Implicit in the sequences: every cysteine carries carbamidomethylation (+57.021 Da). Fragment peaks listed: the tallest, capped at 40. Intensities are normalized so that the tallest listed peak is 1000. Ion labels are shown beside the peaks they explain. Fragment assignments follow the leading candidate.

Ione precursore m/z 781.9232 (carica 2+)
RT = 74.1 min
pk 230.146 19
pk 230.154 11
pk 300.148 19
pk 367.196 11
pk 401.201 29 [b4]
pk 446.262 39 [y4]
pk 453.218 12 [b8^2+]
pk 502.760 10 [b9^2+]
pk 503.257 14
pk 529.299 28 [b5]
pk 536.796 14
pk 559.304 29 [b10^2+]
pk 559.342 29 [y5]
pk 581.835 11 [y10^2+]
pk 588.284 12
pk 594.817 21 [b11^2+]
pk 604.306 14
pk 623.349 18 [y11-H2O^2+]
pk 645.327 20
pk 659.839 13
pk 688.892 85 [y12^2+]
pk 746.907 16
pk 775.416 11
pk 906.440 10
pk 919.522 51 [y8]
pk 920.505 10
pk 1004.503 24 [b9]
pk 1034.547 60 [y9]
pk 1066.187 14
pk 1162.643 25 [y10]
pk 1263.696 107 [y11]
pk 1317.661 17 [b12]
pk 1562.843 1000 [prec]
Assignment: ADITKDFNVIAEVK
Confidence: near certain, 99%
Modifications: none | Explained intensity: 88% | Cleavages seen: 10 of 13 | Observed mass: 1561.832 Da | Order not shown by the fragments: A1-D2, F7-N8, V13-K14

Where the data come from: Source species: Flavobacterium johnsoniae. Experimental condition: medium: CYE medium. The sample was digested using trypsin. These spectra were measured on timsTOF Pro.